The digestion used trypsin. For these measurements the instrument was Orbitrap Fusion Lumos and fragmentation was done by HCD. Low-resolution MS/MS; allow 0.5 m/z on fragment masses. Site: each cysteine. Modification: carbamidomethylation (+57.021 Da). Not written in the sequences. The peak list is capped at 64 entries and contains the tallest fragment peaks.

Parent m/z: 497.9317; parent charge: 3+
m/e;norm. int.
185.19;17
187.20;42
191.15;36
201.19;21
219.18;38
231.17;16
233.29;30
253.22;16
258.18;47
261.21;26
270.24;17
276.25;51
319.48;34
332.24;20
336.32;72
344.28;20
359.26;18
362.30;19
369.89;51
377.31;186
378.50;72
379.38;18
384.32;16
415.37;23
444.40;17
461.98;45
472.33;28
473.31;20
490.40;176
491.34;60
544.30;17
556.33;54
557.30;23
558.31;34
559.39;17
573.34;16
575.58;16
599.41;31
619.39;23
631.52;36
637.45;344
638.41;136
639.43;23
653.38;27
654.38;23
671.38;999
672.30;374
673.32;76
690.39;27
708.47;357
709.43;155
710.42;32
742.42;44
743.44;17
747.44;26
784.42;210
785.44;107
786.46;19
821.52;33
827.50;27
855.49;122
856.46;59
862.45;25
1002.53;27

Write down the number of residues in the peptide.
Length: 13 residues.

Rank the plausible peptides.
IRNDGDIAFLTEK (99%)

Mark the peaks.
276.25 -> y2 | 377.31 -> y3 | 490.40 -> y4 | 637.45 -> y5 | 708.47 -> y6 | 821.52 -> y7 | 270.24 -> b2 | 384.32 -> b3 | 556.33 -> b5 | 671.38 -> b6 | 336.32 -> b6^2 | 784.42 -> b7 | 855.49 -> b8 | 1002.53 -> b9 | 558.31 -> b10^2 | 258.18 -> y2-H2O | 472.33 -> y4-H2O | 619.39 -> y5-H2O | 653.38 -> b6-H2O | 491.34 -> y4 iso1 | 557.30 -> b5 iso1 | 638.41 -> y5 iso1 | 672.30 -> b6 iso1 | 709.43 -> y6 iso1 | 785.44 -> b7 iso1 | 856.46 -> b8 iso1